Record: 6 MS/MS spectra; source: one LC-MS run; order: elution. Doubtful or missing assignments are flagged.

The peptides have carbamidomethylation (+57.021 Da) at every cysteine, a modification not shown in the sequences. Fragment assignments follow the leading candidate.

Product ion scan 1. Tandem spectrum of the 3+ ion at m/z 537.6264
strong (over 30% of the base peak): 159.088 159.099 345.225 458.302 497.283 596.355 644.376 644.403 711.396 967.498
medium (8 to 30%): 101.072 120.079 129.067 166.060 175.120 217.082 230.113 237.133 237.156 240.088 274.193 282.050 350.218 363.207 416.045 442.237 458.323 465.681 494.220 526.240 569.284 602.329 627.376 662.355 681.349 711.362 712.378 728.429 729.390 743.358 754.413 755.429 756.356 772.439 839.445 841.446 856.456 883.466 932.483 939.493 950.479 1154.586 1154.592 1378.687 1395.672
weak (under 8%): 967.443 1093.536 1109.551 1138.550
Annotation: 101.072 [immonium Q], 120.079 [immonium F], 175.120 [y1], 237.133 [b2], 345.225 [y3], 350.218 [b3], 442.237 [y7-NH3²⁺], 458.302 [y4], 497.283 [b4], 596.355 [b5], 644.376 [y5], 711.396 [b6], 755.429 [y6-NH3], 772.439 [y6], 839.445 [b7], 883.466 [y7-NH3], 950.479 [b8-NH3], 967.498 [b8]
Candidate: VHLFVDQQWLAVR
How sure: 99%

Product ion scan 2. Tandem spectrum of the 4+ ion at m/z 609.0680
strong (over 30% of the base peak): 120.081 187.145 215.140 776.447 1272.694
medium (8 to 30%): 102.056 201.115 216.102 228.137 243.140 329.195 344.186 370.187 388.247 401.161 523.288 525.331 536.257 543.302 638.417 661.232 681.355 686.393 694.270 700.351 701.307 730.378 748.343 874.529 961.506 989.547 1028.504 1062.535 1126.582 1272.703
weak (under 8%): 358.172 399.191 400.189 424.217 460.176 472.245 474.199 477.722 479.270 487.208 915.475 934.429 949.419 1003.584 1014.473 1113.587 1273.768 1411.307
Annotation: 102.056 [immonium E], 120.081 [immonium F], 187.145 [a2], 215.140 [b2], 344.186 [b3], 399.191 [int PSVD], 686.393 [y12²⁺], 700.351 [b7], 874.529 [y7], 989.547 [y8], 1272.703 [y11]
Candidate: TLELGADFSQVPSVDHVLHQLK
How sure: 90%

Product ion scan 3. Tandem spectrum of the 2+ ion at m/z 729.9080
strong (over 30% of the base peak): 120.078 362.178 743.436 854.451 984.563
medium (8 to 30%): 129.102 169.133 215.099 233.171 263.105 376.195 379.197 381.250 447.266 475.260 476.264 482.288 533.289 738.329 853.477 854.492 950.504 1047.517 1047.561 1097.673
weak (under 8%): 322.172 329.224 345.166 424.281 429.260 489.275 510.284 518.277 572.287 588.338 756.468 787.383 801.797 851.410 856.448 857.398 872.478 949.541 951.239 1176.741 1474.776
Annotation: 120.078 [immonium F], 129.102 [y1-H2O], 215.099 [b2], 362.178 [b3], 381.250 [int PLGL], 475.260 [b4], 476.264 [y4], 533.289 [y5], 588.338 [b5], 743.436 [y7], 853.477 [y8-H2O], 854.451 [y8-NH3], 984.563 [y9], 1097.673 [y10]
Candidate: VDFILQPLGLESK
How sure: 99%

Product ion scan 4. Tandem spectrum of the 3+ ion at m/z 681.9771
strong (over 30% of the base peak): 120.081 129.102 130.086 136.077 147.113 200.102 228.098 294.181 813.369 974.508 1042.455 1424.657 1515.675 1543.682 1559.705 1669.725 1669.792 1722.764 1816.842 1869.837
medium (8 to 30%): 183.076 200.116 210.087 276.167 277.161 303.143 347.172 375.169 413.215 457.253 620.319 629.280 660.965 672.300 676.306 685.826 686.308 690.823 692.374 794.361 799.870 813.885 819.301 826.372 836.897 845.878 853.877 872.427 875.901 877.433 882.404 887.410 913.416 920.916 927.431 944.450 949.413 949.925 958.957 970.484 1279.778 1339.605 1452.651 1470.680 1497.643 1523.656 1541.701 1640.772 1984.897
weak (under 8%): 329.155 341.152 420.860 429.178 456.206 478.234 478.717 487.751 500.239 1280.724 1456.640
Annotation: no ion series assigned
Candidate: none found

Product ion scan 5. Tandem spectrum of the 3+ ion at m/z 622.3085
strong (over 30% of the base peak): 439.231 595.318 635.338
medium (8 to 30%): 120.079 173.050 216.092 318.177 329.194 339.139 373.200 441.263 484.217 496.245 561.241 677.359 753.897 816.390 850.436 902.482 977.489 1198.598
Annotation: 120.079 [immonium F], 439.231 [b3], 635.338 [b10²⁺], 816.390 [b13²⁺], 1198.598 [y10]
Candidate: KYFIDFVARETTCSK
How sure: 30%
Competing matches: other, 70%

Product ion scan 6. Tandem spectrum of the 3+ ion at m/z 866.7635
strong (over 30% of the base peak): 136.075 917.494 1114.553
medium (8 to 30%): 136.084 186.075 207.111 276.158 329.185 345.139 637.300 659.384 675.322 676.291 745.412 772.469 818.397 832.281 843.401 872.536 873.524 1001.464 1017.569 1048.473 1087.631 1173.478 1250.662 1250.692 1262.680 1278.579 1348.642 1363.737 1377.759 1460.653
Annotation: 136.075 [immonium Y], 276.158 [y2], 329.185 [int VATG], 345.139 [int ATGD], 676.291 [b6], 745.412 [y7], 917.494 [y9], 1001.464 [b9], 1114.553 [b10], 1250.662 [y12], 1348.642 [b12]
Candidate: DPSFQTPLDLYAYAVATGDALLEK
How sure: 90%

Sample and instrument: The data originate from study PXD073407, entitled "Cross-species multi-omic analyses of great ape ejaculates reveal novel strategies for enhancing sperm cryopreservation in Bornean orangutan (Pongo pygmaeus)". Species listed for the study: Pan troglodytes and Pongo pygmaeus. Cleavage enzyme: trypsin. Acquisition was done on Orbitrap Fusion.